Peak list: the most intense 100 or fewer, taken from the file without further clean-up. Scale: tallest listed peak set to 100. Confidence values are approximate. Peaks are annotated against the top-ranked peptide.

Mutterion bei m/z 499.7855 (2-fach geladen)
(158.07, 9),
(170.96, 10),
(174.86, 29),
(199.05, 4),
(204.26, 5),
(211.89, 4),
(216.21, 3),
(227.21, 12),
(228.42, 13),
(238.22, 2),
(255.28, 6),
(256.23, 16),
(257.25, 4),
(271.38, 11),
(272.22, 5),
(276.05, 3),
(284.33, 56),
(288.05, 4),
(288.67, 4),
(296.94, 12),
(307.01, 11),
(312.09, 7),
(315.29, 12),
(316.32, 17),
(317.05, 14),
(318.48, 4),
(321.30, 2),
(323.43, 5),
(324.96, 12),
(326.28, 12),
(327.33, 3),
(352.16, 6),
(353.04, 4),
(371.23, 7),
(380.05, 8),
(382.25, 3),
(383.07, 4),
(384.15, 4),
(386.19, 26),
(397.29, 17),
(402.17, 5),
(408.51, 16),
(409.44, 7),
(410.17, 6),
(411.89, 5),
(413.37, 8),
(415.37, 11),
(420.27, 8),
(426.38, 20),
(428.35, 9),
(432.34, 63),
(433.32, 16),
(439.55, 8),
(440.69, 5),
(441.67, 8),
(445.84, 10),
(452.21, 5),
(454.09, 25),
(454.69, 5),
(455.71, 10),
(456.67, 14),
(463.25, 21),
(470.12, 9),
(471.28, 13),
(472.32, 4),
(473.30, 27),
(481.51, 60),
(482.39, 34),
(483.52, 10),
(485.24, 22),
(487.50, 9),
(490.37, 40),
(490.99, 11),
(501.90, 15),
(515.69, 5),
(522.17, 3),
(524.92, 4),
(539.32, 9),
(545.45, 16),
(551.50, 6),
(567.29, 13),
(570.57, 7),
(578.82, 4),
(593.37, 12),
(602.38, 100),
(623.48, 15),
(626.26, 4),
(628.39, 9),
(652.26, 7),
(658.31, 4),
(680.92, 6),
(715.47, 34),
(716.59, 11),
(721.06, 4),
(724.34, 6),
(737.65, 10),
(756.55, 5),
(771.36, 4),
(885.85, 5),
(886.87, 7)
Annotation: 432.34: y4; 602.38: y6 +LG; 715.47: y7 +P[+15.9949]; 284.33: b3 +AVL; 397.29: b4 +P[+15.9949]; 471.28: y5-H2O; 256.23: a3; 490.37: precursor-H2O 2+; 433.32: y4 M+1; 716.59: y7 M+1
Peptide: AVLP[+15.9949]LGP[+15.9949]SGR
Conf.: good, 90%
PTMs: oxidation on P4 and oxidation on P7 | Molecular formula: C43H75N13O14 | Theoretical neutral mass: 997.5556 Da | Precursor error: +0.8 ppm | Cleavages seen: 3 of 9 | Measured neutral mass: 997.556 Da | Order taken from the database: A1-L3, L5-G6, P7-R10

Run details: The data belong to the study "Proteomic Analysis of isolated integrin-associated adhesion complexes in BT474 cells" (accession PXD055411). Species sampled: Homo sapiens. Sample conditions: strain: BT474; material: isolated integrin-associated adhesion complexes. Acquired on LTQ FT. Fragments were measured at unit resolution, so match them within 0.5 m/z.